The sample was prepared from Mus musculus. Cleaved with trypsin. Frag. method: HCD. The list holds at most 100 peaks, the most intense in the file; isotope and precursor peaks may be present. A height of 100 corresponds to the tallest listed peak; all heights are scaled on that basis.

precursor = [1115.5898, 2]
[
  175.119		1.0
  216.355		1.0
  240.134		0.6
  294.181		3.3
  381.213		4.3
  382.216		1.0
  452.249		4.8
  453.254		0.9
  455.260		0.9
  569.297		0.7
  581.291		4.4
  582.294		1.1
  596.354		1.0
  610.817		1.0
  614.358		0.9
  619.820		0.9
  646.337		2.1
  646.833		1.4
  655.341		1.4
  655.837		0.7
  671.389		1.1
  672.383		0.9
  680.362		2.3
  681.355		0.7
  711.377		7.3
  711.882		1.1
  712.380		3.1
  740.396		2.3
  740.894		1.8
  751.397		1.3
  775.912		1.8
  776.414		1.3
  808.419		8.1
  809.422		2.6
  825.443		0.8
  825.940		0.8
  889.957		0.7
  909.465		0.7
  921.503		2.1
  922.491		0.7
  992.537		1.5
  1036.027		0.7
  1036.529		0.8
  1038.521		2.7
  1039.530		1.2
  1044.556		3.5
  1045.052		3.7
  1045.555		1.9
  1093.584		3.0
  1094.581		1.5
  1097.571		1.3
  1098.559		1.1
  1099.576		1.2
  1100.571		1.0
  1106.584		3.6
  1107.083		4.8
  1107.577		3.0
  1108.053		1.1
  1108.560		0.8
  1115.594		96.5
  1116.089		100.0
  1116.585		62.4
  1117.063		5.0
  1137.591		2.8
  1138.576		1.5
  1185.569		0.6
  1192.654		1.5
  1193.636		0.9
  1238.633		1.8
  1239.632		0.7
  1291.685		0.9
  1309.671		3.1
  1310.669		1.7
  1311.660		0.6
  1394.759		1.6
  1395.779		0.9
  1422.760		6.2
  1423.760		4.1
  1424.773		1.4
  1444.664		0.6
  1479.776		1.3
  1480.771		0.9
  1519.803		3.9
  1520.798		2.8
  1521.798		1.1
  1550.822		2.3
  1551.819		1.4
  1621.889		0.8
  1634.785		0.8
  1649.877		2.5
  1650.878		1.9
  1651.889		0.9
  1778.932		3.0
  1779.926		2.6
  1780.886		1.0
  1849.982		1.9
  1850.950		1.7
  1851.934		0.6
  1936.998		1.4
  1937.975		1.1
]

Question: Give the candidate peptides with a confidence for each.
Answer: AAPLSRDPTEVTAIGAVEASFK [0.99]

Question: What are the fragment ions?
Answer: 240.13 = b3, 294.18 = y2, 381.21 = y3, 382.22 = y3 M+1, 452.25 = y4, 453.25 = y4 M+1, 569.30 = b11(2+), 581.29 = y5, 582.29 = y5 M+1, 596.35 = b6, 610.82 = b12-H2O(2+), 619.82 = b12(2+), 646.34 = b13-H2O(2+), 646.83 = b13-H2O(2+) M+1, 655.34 = b13(2+), 655.84 = b13(2+) M+1, 680.36 = y6, 711.38 = b7, 712.38 = b7 M+1, 740.40 = b15(2+), 740.89 = b15(2+) M+1, 751.40 = y7, 775.91 = b16(2+), 776.41 = b16(2+) M+1, 825.44 = b17(2+), 825.94 = b17(2+) M+1, 889.96 = b18(2+), 921.50 = y9, 992.54 = y10, 1036.03 = y20-NH3(2+), 1036.53 = y20-NH3(2+) M+1, 1038.52 = b10, 1039.53 = b10 M+1, 1044.56 = y20(2+), 1045.05 = y20(2+) M+1, 1045.56 = y20(2+) M+2, 1093.58 = y11, 1094.58 = y11 M+1, 1106.58 = prec-H2O(2+), 1107.08 = prec-H2O(2+) M+1, 1107.58 = prec-H2O(2+) M+2, 1115.59 = prec(2+), 1116.09 = prec(2+) M+1, 1116.59 = prec(2+) M+2, 1137.59 = b11, 1192.65 = y12, 1238.63 = b12, 1239.63 = b12 M+1, 1309.67 = b13, 1310.67 = b13 M+1, 1394.76 = a14, 1422.76 = b14, 1423.76 = b14 M+1, 1424.77 = b14 M+2, 1479.78 = b15, 1480.77 = b15 M+1, 1519.80 = y15, 1520.80 = y15 M+1, 1521.80 = y15 M+2, 1550.82 = b16, 1551.82 = b16 M+1, 1621.89 = a17, 1649.88 = b17, 1650.88 = b17 M+1, 1651.89 = b17 M+2, 1778.93 = b18, 1779.93 = b18 M+1, 1849.98 = b19, 1937.00 = b20

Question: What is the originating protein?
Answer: Pyruvate kinase PKLR (Pklr, P53657), residues 444 to 465.

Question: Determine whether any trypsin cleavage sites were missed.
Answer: 1 found, after R6.